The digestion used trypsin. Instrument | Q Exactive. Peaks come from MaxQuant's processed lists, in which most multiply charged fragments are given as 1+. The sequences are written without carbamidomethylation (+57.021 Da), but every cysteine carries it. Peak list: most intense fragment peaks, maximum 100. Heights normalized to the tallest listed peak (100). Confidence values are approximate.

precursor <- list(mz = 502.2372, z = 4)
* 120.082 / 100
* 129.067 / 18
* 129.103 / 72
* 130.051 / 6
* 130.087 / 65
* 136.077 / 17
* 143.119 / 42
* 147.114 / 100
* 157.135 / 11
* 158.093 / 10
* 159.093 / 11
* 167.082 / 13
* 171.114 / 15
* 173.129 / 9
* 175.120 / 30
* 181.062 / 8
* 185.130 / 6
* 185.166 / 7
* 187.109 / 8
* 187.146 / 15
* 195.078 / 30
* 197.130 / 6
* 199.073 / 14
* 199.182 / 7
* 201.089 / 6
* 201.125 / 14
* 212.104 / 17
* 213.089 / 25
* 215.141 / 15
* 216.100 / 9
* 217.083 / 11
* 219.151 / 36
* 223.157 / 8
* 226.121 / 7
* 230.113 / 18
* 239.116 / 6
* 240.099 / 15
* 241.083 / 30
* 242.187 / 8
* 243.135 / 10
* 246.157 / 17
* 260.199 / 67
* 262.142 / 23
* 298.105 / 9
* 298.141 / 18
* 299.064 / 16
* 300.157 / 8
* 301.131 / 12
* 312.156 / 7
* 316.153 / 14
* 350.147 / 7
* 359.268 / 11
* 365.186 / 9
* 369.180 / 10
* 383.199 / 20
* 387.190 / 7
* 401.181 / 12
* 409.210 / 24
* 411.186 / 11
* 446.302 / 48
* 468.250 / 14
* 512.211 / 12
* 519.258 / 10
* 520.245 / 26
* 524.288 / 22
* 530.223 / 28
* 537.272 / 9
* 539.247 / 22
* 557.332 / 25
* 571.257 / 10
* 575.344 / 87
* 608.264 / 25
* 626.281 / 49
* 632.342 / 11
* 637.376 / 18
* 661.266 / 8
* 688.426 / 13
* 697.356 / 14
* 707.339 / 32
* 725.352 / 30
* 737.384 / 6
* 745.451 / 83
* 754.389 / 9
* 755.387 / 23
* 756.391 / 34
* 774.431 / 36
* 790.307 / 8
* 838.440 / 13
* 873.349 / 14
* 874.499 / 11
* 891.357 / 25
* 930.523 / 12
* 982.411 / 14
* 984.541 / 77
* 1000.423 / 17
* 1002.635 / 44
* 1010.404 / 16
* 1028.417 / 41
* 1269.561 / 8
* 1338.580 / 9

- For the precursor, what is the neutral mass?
  2004.920 Da, obtained as 4 × (m/z − 1.00728).

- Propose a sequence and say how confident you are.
  - ERDEMETHLQSLQFDK (high)

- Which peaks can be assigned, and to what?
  [(120.082, "imm(F)"), (129.103, "y1-H2O+"), (130.087, "y1-NH3+"), (147.114, "y1+"), (262.142, "y2+"), (401.181, "b3+"), (409.210, "y3+"), (512.211, "b4-H2O+"), (519.258, "y4-H2O+"), (520.245, "y4-NH3+"), (530.223, "b4+"), (537.272, "y4+"), (571.257, "b9++"), (626.281, "b10-H2O++"), (632.342, "y5-H2O+"), (661.266, "b5+"), (737.384, "y6+"), (790.307, "b6+"), (873.349, "b7-H2O+"), (891.357, "b7+"), (1000.423, "a8+"), (1010.404, "b8-H2O+"), (1028.417, "b8+"), (1269.561, "b10+"), (1338.580, "b11-H2O+")]

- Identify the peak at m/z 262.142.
  The ion at m/z 262.142 is y2+, corresponding to the last 2 residues (DK), charge 1+.